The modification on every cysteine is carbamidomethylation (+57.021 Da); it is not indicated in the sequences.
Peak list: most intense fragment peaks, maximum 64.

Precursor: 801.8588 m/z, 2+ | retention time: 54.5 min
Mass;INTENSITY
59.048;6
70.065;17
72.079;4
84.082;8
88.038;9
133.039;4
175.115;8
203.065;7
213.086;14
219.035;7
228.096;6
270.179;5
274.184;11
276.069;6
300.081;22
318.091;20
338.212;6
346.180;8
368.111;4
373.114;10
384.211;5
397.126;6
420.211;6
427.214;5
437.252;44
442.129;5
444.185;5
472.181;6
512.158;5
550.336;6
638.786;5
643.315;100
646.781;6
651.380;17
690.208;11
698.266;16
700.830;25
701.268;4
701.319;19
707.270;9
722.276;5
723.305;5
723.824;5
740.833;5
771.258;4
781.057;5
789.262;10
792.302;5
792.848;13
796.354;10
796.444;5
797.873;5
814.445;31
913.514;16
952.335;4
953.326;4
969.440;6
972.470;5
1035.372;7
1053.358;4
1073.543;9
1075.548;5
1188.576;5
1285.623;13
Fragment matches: {"y2+": 274.184, "y3+": 437.252, "y4+": 550.336, "y5+": 651.380, "y6+": 814.445, "y7+": 913.514, "y8+": 1073.543, "y9+": 1188.576, "y10+": 1285.623, "y10++": 643.315, "y11++": 700.830, "b2+": 203.065, "b3+": 318.091, "b6+": 690.208, "b7+": 789.262, "b8+": 952.335, "y6-H2O+": 796.444, "b3-H2O+": 300.081, "b5-H2O+": 512.158, "b7-H2O+": 771.258, "b9-H2O+": 1035.372, "a1+": 88.038, "precursor-H2O++": 792.848, "internal-DP": 213.086, "internal-PDC": 373.114, "immonium P": 70.065, "immonium V": 72.079}
Candidate: DSDPDCVYTIYVR (99%)
Precursor mass error: -0.1 ppm
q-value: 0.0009
Protein match: PLAT domain-containing protein (L484_003952, W9RJ27)
Protein positions: 23-35
Neutral mass: 1601.703 Da

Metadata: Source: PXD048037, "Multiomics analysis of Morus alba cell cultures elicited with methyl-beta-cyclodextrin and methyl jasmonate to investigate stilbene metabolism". The biological source of the sample is Morus alba. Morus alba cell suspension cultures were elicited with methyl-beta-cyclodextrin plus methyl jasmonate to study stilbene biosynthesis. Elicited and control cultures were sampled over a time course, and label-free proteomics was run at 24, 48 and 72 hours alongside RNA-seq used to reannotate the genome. Sample conditions: material: suspension culture cells; extract: total protein, phenol extraction, tryptic digest. For digestion, trypsin was used. Instrument used: 6550 iFunnel Q-TOF LC/MS. Fragmentation used: CID.